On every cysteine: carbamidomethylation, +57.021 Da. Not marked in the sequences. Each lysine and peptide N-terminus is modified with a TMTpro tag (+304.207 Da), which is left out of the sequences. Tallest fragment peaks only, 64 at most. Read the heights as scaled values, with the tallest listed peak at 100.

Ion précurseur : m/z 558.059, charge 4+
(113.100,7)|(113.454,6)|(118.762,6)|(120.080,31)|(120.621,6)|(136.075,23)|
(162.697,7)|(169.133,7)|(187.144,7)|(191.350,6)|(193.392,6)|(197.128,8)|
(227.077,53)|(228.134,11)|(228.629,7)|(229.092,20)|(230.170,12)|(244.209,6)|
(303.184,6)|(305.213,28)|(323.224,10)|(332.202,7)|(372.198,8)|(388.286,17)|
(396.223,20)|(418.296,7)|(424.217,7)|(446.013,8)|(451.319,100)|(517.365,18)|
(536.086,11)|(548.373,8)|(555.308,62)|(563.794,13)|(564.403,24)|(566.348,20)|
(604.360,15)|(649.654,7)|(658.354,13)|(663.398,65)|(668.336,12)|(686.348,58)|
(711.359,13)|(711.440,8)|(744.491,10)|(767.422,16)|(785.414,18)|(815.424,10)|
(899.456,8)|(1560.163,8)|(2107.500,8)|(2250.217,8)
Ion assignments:
451.319 → y1 +K
566.348 → y2 +D
663.398 → y3 +P
332.202 → y3(2+)
555.308 → b2 +YS
686.348 → b3 +M
785.414 → b4 +V
899.456 → b6 +GG
668.336 → b3-H2O
658.354 → a3
228.134 → NL internal
229.092 → NN internal
136.075 → Imm-Y
305.213 → tag ion
Candidate: YSMVGGNLVINNPDK (secure)
PTMs: only the fixed ones
Elemental formula: C86[13C]14H163N21[15N]4O29S
Matched intensity: 51%
Bonds covered: 7 of 14
Measured neutral mass: 2228.207 Da
Order taken from the database: Y1-S2, N7-N12

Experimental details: Material from Rattus norvegicus was analysed. Protease for the digest: trypsin. Spectra were acquired on Orbitrap Exploris 480. Processing: isotope clusters collapsed and converted to charge 1; other peaks left as measured.